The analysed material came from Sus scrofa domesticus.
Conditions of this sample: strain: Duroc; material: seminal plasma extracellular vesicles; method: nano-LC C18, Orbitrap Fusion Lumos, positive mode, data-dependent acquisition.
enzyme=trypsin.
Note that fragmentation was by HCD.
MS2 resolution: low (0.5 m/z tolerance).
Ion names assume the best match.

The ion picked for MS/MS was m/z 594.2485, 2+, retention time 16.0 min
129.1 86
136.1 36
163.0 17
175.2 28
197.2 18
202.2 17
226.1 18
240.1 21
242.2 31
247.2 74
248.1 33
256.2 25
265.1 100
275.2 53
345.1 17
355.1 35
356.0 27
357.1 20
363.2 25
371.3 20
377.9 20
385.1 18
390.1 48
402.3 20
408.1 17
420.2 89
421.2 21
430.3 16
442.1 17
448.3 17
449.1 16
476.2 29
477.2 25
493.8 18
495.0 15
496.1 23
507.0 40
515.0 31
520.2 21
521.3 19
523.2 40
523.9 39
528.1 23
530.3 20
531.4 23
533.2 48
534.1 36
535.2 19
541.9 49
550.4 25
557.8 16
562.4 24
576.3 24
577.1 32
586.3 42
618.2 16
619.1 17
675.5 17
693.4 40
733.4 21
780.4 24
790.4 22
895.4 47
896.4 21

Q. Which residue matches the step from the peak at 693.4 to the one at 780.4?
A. The gap equals 87.0 and corresponds to serine (S), which has a residue mass of 87.0.

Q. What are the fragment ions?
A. 163.0 -> y2 +GS, 420.2 -> y4 +KE, 533.2 -> y5 +I, 693.4 -> y6 +C[Carbamidomethyl], 780.4 -> y7 +S, 895.4 -> y8 +D, 448.3 -> y8 2+, 408.1 -> b3 +EYD, 541.9 -> b9 2+, 402.3 -> y4-H2O, 275.2 -> b2-H2O, 390.1 -> b3-H2O, 265.1 -> a2, 136.1 -> imm Y, 421.2 -> y4 M+1

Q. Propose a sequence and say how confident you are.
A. EYDSC[Carbamidomethyl]IKEGS, 0.99